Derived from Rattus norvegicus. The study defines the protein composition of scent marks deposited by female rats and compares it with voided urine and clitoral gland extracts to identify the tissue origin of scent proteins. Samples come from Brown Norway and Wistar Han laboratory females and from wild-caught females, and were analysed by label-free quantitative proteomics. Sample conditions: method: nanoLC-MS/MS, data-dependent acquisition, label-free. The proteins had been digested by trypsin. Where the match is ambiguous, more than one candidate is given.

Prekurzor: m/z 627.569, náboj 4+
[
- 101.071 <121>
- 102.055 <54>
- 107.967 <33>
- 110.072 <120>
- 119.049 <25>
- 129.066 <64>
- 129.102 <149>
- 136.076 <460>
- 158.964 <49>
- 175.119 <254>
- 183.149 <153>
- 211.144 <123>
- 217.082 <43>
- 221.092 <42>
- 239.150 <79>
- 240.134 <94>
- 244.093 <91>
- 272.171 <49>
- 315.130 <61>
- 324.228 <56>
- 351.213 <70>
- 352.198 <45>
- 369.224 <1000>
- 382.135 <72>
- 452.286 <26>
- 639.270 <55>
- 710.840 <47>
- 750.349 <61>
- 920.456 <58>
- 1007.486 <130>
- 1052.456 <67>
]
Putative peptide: QKPIIQSEYGADAVSGLHEDPPR
Probability correct: 90%
Modifications: none | Formula: C109H171N31O37 | Theoretical neutral mass: 2506.2452 Da | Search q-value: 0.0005 | From protein: Beta-glucuronidase (Gusb, P06760) | Protein positions: 529-551 | Taxon: Rattus norvegicus | Specificity: one end was not made by the enzyme | Order not shown by the fragments: Q1-Y9, G10-V14, G16-L17, H18-D20
What each peak is: y3 (369.224); Imm-Y (136.076); y1 (175.119); internal PI-CO (183.149); y9 (1007.486); internal PI (211.144); a1 (101.071); Imm-H (110.072); b2-NH3 (240.134); internal GAD (244.093); b2-H2O (239.150); internal HED (382.135); y3-H2O (351.213); internal GA (129.066); y6 (750.349); internal GADA (315.130); y8 (920.456); internal PII (324.228); Imm-E (102.055); y2 (272.171); y14++ (710.840); y3-NH3 (352.198); internal SE (217.082); internal YG (221.092); internal PIIQ (452.286)